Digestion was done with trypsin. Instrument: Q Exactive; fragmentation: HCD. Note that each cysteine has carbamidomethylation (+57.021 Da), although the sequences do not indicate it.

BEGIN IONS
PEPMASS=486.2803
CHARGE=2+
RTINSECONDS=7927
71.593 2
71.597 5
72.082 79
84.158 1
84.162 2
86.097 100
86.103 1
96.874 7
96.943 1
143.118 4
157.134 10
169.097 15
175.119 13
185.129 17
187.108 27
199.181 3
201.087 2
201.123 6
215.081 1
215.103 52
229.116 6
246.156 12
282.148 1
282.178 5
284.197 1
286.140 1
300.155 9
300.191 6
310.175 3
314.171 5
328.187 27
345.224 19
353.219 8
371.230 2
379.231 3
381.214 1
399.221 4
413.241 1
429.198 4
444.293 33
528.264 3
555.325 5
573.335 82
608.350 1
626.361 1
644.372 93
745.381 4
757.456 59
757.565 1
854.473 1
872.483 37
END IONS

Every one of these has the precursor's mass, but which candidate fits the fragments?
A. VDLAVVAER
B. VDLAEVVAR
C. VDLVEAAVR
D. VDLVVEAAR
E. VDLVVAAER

Answer: B

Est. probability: 99%
Assigned peaks: imm(V) (72.082) | imm(L/I) (86.097) | int. LA-CO (157.134) | y1 (175.119) | int. LA (185.129) | a2 (187.108) | int. AE (201.087) | b2 (215.103) | y2 (246.156) | int. DLA (300.155) | a3 (300.191) | b3-H2O (310.175) | int. LAE (314.171) | b3 (328.187) | y3 (345.224) | a4 (371.230) | y7(2+) (379.231) | b4-H2O (381.214) | b4 (399.221) | int. LAEV (413.241) | int. DLAE (429.198) | y4 (444.293) | b5 (528.264) | y5-H2O (555.325) | y5 (573.335) | y6-H2O (626.361) | y6 (644.372) | y7 (757.456) | y8-H2O (854.473) | y8 (872.483)